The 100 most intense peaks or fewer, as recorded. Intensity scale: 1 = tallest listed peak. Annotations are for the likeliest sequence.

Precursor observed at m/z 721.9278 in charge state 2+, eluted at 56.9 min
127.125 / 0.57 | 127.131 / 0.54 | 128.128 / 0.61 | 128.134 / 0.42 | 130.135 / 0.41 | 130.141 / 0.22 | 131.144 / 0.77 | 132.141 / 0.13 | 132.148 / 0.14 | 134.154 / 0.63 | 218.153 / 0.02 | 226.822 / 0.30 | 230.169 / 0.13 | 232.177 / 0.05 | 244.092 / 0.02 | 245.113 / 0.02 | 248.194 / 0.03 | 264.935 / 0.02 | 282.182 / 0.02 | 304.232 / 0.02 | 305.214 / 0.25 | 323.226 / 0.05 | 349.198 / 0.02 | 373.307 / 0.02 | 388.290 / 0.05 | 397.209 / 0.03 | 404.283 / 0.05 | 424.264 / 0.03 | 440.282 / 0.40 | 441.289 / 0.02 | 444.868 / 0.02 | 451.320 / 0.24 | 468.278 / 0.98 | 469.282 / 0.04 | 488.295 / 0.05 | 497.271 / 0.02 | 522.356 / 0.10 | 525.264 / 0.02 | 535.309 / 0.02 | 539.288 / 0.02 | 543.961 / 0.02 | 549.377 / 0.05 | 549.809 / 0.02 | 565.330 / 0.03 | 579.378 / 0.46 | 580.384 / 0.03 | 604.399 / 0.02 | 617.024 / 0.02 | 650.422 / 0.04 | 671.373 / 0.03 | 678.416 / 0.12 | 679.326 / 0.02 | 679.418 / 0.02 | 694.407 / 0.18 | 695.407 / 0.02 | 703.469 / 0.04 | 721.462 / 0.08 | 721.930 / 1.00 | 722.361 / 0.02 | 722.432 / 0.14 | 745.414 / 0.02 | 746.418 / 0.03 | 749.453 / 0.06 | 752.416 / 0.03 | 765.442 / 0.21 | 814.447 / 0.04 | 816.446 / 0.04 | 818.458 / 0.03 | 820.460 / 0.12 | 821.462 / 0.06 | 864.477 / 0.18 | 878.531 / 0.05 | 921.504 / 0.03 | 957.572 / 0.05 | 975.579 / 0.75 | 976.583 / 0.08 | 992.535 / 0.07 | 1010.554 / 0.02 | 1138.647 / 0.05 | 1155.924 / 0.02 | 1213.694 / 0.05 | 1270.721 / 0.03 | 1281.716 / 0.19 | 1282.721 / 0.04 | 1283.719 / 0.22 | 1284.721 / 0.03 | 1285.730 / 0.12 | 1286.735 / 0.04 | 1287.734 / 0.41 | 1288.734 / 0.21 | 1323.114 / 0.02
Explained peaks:
mz,ion
127.125,tag reporter
127.131,tag reporter
128.128,tag reporter
128.134,tag reporter
130.135,tag reporter
130.141,tag reporter
131.144,tag reporter
132.141,tag reporter
132.148,tag reporter
134.154,tag reporter
244.092,ADG internal
282.182,PLA internal
305.214,whole tag
397.209,PLAD internal
440.282,a1
441.289,a1 13C
451.320,y1
468.278,b1
469.282,b1 13C
488.295,y7(2+)
522.356,y2
525.264,PLADGA internal
565.330,b2
579.378,y3
580.384,y3 13C
650.422,a3
678.416,b3
679.418,b3 13C
694.407,y4
695.407,y4 13C
721.462,a4
721.930,precursor(2+)
722.432,precursor(2+) 13C
749.453,b4
765.442,y5
864.477,b5
878.531,y6
921.504,b6
957.572,y7-H2O
975.579,y7
976.583,y7 13C
992.535,b7
Best match: (+304.21)-YPLADGAK(+304.21) (99%)
Theoretical neutral mass: 1441.8426 Da
Precursor mass error: -1.1 ppm
Intensity explained: 78%
Precursor neutral mass: 1441.841 Da
Order taken from the database: none

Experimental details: The digest was prepared with trypsin. The instrument in this experiment was Orbitrap Fusion Lumos.